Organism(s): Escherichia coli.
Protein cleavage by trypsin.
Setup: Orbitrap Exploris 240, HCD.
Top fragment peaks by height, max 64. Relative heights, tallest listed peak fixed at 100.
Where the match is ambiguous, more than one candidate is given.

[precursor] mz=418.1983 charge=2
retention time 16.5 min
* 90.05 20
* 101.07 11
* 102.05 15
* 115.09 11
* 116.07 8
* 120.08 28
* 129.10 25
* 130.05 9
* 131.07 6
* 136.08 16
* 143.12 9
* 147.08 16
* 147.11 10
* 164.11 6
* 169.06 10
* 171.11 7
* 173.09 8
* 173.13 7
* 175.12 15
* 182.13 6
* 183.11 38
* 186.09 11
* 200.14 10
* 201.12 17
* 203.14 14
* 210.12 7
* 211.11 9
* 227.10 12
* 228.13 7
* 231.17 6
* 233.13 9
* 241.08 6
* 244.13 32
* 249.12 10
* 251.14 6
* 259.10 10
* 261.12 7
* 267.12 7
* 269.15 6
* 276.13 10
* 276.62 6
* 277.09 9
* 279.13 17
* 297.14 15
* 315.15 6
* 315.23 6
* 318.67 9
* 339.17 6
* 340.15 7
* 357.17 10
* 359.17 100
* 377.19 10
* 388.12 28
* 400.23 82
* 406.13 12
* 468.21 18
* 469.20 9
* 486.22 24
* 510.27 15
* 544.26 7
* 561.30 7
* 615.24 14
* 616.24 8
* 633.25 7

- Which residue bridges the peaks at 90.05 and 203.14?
  Gap: 113.09 | Match: leucine or isoleucine (L/I) | Residue mass: 113.08

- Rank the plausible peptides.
  QVEEM[Oxidation]LA, 0.99

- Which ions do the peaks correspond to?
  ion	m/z
y(1)	90.05
a(1)	101.07
imm. E	102.05
a(2)	200.14
y(2)	203.14
b(2)-H2O	210.12
b(2)-NH3	211.11
b(2)	228.13
b(3)-H2O	339.17
b(3)-NH3	340.15
int(EEM[Oxidation]-H2O)	388.12
int(EEM[Oxidation])	406.13
b(4)-H2O	468.21
b(4)	486.22
y(5)-CH4SO	544.26
b(5)-H2O	615.24
b(5)	633.25

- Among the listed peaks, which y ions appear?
  y1 and y2.

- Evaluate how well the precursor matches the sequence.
  theoretical_mz=418.1969; error=+3.3 ppm.